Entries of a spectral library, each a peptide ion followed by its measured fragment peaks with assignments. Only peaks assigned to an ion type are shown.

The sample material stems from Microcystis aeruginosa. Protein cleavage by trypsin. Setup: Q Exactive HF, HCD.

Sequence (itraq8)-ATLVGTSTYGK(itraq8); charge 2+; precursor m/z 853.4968
- 305.209 | 46 = cleaved tag;
- 376.246 | 100 = b1+;
- 451.315 | 47 = y1+;
- 459.285 | 34 = b2-H2O+;
- 477.294 | 42 = b2+;
- 508.336 | 37 = y2+;
- 562.386 | 14 = a3+;
- 572.368 | 19 = b3-H2O+;
- 590.380 | 56 = b3+;
- 671.401 | 18 = y3+;
- 689.447 | 41 = b4+;
- 1017.553 | 36 = y7+;
- 1116.622 | 14 = y8+
How sure: confident, 99%

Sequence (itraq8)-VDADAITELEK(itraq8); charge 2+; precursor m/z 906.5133
- 305.209 | 49 = cleaved tag;
- 376.279 | 16 = a1+;
- 404.277 | 100 = b1+;
- 451.314 | 96 = y1+;
- 519.304 | 100 = b2+;
- 580.356 | 19 = y2+;
- 590.343 | 18 = b3+;
- 693.443 | 20 = y3+;
- 705.367 | 78 = b4+;
- 776.405 | 67 = b5+;
- 889.488 | 41 = b6+;
- 923.529 | 16 = y5+;
- 972.527 | 14 = b7-H2O+;
- 1119.577 | 18 = b8+;
- 1232.662 | 8 = b9+
How sure: confident, 99%

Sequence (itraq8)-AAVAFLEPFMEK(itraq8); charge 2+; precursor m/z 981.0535
- 245.128 | 16 = internal PF;
- 305.209 | 27 = cleaved tag;
- 376.246 | 100 = b1+;
- 419.289 | 13 = a2+;
- 447.283 | 94 = b2+;
- 451.316 | 56 = y1+;
- 518.356 | 19 = a3+;
- 546.351 | 66 = b3+;
- 617.389 | 53 = b4+;
- 711.391 | 11 = y3+;
- 736.465 | 10 = a5+;
- 764.456 | 43 = b5+;
- 877.540 | 19 = b6+;
- 955.518 | 40 = y5+;
- 1006.586 | 28 = b7+
How sure: confident, 99%

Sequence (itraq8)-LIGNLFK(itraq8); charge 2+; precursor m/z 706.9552
- 305.209 | 41 = cleaved tag;
- 390.298 | 20 = a1+;
- 418.293 | 100 = b1+;
- 451.315 | 58 = y1+;
- 531.378 | 20 = b2+;
- 598.386 | 12 = y2+;
- 702.443 | 16 = b4+
How sure: confident, 98%